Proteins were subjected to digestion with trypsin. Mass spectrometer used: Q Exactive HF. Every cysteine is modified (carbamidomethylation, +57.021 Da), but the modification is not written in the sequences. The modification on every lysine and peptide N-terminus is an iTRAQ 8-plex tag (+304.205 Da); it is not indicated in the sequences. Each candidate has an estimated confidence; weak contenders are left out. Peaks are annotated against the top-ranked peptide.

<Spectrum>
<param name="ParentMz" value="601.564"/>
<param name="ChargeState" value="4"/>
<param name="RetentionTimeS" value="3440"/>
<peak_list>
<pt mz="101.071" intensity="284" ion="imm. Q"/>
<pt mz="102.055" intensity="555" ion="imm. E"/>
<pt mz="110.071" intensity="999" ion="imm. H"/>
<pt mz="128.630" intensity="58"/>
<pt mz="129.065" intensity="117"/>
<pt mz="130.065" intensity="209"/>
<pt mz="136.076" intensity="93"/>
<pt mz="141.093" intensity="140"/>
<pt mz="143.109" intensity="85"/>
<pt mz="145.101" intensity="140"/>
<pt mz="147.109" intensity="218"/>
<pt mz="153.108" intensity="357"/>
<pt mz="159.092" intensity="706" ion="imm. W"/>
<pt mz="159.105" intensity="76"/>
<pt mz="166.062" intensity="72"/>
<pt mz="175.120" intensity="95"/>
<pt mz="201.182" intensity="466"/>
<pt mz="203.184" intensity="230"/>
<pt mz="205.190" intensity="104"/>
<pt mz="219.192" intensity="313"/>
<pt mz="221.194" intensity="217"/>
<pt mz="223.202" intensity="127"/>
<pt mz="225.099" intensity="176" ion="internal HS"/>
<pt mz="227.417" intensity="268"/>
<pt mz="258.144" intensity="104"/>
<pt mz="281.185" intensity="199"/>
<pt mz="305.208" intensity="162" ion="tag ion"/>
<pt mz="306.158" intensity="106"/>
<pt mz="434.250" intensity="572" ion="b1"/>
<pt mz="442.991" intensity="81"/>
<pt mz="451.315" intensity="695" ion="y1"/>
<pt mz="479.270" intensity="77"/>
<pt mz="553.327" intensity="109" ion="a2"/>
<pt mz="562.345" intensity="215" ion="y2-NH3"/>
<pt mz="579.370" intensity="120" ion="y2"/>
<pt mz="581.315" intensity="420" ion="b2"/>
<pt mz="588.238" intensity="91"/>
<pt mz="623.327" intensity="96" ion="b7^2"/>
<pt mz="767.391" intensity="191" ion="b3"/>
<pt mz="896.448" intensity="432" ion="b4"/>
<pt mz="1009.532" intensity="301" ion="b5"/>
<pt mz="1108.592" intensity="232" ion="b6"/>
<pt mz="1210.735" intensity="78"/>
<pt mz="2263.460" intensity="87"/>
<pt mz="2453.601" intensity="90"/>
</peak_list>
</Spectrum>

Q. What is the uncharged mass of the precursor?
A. Using (m/z − 1.00728) × 4, the mass is 2402.227 Da.

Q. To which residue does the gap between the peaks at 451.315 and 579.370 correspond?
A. The separation is 128.055, consistent with glutamine (Q) at residue mass 128.059.

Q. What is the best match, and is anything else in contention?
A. EFWEIVHSFTDEQK
Confidence: 99%

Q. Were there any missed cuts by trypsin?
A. None were missed.

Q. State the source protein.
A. Ubiquitin-protein ligase E3A (A0A8C2R3S3), residues 894 to 907; it is shared, with other genes numbering 4.

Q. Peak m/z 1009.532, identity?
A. m/z 1009.532 is assigned as b5, that is, the first 5 residues (EFWEI), charge 1+.